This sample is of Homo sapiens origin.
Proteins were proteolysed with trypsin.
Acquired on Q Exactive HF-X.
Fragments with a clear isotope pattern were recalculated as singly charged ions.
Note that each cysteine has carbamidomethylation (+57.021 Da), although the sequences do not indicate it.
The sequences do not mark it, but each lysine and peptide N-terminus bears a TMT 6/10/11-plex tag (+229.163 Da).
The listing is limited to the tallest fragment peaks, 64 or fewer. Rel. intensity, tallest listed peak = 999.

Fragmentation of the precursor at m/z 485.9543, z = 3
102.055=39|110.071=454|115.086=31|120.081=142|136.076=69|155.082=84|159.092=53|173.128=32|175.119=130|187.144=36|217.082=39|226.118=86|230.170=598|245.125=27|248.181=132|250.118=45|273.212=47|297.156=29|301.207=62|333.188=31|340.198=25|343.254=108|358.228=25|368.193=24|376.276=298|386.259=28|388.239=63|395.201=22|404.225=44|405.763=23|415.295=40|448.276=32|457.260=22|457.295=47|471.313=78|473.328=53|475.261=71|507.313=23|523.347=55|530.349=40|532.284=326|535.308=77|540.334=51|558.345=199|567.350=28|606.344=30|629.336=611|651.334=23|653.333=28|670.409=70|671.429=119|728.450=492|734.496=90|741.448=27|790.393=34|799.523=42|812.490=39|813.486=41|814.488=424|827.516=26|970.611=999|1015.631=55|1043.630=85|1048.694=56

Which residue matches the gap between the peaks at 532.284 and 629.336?
Taking the difference yields 97.052, in agreement with proline (P), residue mass 97.053.

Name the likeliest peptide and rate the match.
LQSLGVPGAAASR 99%

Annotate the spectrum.
629.336 → y7+
230.170 → intact tag
728.450 → b5+
532.284 → y6+
558.345 → b3+
175.119 → y1+
671.429 → b4+
343.254 → b1+
226.118 → int PGA
471.313 → b2+
475.261 → y5+
540.334 → b3-H2O+
404.225 → y4+
799.523 → a6+
530.349 → a3+
333.188 → y3+
297.156 → int PGAA
245.125 → y2-NH3+
827.516 → b6+
368.193 → int PGAAA

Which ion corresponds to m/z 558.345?
The signal at m/z 558.345 is annotated b3+: the first 3 residues (LQS), charge 1+.

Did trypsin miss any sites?
No site was missed.

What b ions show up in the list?
b1, b2, b3, b4, b5 and b6.

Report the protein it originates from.
Magnesium-dependent phosphatase 1 (MDP1, Q86V88), residues 58 to 70.